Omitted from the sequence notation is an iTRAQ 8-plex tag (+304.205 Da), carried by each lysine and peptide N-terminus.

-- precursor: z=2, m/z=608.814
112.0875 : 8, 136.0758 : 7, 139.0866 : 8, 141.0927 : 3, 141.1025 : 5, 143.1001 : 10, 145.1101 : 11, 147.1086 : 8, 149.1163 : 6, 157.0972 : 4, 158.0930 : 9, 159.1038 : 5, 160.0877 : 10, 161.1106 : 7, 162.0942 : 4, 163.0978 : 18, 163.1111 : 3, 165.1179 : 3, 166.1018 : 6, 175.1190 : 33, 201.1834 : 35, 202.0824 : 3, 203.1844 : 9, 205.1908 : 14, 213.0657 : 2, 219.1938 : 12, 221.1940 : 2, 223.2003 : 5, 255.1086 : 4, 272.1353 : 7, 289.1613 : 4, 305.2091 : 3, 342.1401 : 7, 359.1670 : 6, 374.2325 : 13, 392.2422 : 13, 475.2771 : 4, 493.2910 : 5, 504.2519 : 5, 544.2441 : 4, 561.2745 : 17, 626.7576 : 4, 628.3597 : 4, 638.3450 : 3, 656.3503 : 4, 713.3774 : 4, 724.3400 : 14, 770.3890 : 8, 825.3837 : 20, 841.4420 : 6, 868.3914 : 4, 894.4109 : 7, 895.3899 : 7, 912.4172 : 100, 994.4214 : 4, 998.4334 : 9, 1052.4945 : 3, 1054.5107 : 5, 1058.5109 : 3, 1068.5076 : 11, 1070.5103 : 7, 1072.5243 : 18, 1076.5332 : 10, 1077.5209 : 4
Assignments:
ion	m/z
imm. R-NH3	112.0875
imm. Y	136.0758
y1-NH3	158.0930
y1	175.1190
y2-NH3	272.1353
y2	289.1613
y3-NH3	359.1670
b1	392.2422
b2-H2O	475.2771
b2	493.2910
y5	504.2519
y6-NH3	544.2441
y6	561.2745
a3	628.3597
b3-H2O	638.3450
b3	656.3503
b4	713.3774
y7	724.3400
b5	770.3890
y8	825.3837
b6	841.4420
Putative IDs:
1. STYGGASNR 99%
Molecular formula: C43[13C]7H81N16[15N]O18; Theoretical neutral mass: 1215.6151 Da; Backbone bonds with an ion: 8 of 8; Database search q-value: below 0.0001; Order not fixed by the main ion series: none

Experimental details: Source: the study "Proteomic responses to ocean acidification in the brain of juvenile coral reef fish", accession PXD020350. Biological source: Acanthochromis polyacanthus. The sample: material: whole brain; time: juvenile, 5 weeks old; extract: protein, tryptic peptides, SCX fractionated; mixed channels: control and elevated CO2 (short-term, long-term, inter-generational) for sensitive and tolerant parental phenotypes. Peptides were generated by digestion with trypsin. The experiment used Q Exactive HF as its mass spectrometer.